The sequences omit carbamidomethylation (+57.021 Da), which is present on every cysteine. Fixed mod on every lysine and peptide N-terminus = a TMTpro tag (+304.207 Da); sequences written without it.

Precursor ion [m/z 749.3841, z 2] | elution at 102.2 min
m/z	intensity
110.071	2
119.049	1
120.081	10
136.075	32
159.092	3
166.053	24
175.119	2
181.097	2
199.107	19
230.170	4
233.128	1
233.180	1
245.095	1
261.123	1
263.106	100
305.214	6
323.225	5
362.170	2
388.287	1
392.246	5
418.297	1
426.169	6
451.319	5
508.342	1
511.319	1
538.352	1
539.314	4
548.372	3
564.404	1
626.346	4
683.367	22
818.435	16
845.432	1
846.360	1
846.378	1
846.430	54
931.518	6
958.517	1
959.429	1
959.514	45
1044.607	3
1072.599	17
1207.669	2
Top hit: SFSGYLLYPM[+15.9949] (fairly high, 95%)
Modifications: oxidation on M10
Elemental formula: C65[13C]7H105N11[15N]2O19S
Monoisotopic mass: 1496.7546 Da
Share of listed intensity explained: 90%
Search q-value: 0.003
From protein: Collagen alpha-1(VIII) chain (COL8A1, P27658)
Position in protein: 735-744
Species: Homo sapiens
Observed mass: 1496.754 Da
Termini: one end was not made by the enzyme
Residues whose order the peaks leave open: none
Fragment assignments:
  263.106 y2
  846.430 b5
  959.514 b6
  136.075 imm Y
  166.053 y1
  683.367 b4
  199.107 y2-64
  1072.599 b7
  818.435 a5
  120.081 imm F
  931.518 a6
  426.169 y3
  305.214 cleaved tag
  392.246 b1
  626.346 b3
  539.314 b2
  1044.607 a7
  362.170 y3-64
  511.319 a2
  233.128 int YP-28
  245.095 y2-18
  261.123 int YP

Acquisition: The sample was sourced from Homo sapiens. Protein cleavage by trypsin. Which instrument and fragmentation? Orbitrap Exploris 480 and HCD.